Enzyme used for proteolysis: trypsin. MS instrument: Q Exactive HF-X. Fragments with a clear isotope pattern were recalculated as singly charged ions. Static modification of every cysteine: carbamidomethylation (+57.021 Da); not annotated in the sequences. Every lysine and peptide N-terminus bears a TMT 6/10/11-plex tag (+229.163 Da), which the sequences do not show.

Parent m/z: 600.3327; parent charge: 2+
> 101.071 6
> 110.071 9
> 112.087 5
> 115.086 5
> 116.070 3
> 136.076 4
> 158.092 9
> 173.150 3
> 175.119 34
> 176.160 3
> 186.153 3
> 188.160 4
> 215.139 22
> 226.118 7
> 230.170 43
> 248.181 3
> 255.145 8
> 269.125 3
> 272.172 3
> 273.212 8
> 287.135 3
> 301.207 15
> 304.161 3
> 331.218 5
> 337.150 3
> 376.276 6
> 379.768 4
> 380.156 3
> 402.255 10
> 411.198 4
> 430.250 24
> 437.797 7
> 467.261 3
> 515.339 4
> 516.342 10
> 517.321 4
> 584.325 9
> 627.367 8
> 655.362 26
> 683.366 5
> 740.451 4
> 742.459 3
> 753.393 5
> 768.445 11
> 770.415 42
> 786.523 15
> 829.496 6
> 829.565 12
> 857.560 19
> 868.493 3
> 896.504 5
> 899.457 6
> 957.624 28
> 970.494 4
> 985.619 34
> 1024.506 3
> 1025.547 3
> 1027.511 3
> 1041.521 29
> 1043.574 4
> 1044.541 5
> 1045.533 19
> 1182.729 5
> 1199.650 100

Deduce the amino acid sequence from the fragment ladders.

The 2+ precursor at m/z 600.3327 corresponds to a neutral mass of 1198.651 Da.

y fragments, read from the C-terminus, starting with one water and one proton (19.018):
y1 175.119: +156.101 = R
y2 304.161: +129.042 = E
y? 770.415: +466.254 = a gap that this step does not resolve
y? 899.457: +129.042 = E
The whole peptide (MH+) lies 300.20 above the last y ion, matching A with the terminal +229.16

b series from the N-terminal end, starting value H+ (1.007):
b1 301.207: +300.200 = A with the terminal +229.16
b2 430.250: +129.043 = E
b4 584.325: +154.075 = a gap consistent with G + P
b5 655.362: +71.037 = A
b6 768.445: +113.083 = L/I
b7 896.504: +128.059 = Q
b8 1025.547: +129.043 = E
Gap between the last b ion and the whole peptide (MH+, less water): 156.10 = R

These singly charged ions give only part of the sequence: AE[154.075 Da]ALQER. L = Leu or Ile.

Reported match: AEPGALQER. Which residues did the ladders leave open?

The gap of 154.075 is PG, calculated 154.074.
Its calculated mass is 1198.651 Da, and the precursor gives 1198.651.

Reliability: high, 99%
Assigned peaks: 175.119 -> y1 +R | 304.161 -> y2 +E | 770.415 -> y7 | 899.457 -> y8 +E | 301.207 -> b1 +A | 430.250 -> b2 +E | 584.325 -> b4 +PG | 655.362 -> b5 +A | 768.445 -> b6 +L | 896.504 -> b7 +Q | 1025.547 -> b8 +E | 158.092 -> y1-NH3 | 287.135 -> y2-NH3 | 753.393 -> y7-NH3 | 273.212 -> a1 | 402.255 -> a2 | 627.367 -> a5 | 740.451 -> a6 | 1199.650 -> precursor | 226.118 -> int(PGA) | 467.261 -> int(PGALQ) | 101.071 -> Q immonium | 112.087 -> R-NH3 immonium | 230.170 -> intact tag